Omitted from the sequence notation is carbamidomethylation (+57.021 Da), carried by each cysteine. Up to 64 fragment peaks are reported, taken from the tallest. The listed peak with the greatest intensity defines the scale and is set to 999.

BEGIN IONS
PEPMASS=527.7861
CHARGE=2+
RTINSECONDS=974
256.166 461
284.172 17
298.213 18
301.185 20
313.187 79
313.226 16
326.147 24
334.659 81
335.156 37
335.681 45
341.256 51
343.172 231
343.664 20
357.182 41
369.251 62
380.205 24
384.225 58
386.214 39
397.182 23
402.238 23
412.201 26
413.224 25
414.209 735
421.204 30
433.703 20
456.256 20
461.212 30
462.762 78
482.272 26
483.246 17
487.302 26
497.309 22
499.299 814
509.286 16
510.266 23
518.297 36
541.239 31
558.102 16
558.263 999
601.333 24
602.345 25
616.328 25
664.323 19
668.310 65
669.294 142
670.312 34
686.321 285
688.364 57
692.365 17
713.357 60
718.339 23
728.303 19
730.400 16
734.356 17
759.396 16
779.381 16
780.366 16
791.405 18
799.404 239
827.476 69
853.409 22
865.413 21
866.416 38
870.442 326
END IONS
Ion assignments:
- b3, 256.166
- internal LAL, 298.213
- internal ALQ, 313.187
- y6-18^2, 334.659
- a4, 341.256
- y6^2, 343.664
- b4, 369.251
- y4, 461.212
- b5, 497.309
- y5-17, 541.239
- y5, 558.263
- y6-18, 668.310
- y6-17, 669.294
- y6, 686.321
- y7, 799.404
- y8-17, 853.409
- y8, 870.442
Possible peptides:
1) ALALQPNDGR (confidence 99%)
Modifications: none | Molecular formula: C44H75N15O15 | Cleavages seen: 5 of 9 | Protein: TPR domain protein (MXAN_1948, Q1DAY7) | Position in protein: 299-308 | Order not fixed by the main ion series: A1-L2, N7-R10

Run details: The biological source of the sample is Myxococcus xanthus DK 1622. Sample details: strain: DK1622 background; material: cells. Peptides were produced with trypsin as the protease. Note that the data were acquired on Orbitrap Exploris 480 with HCD fragmentation.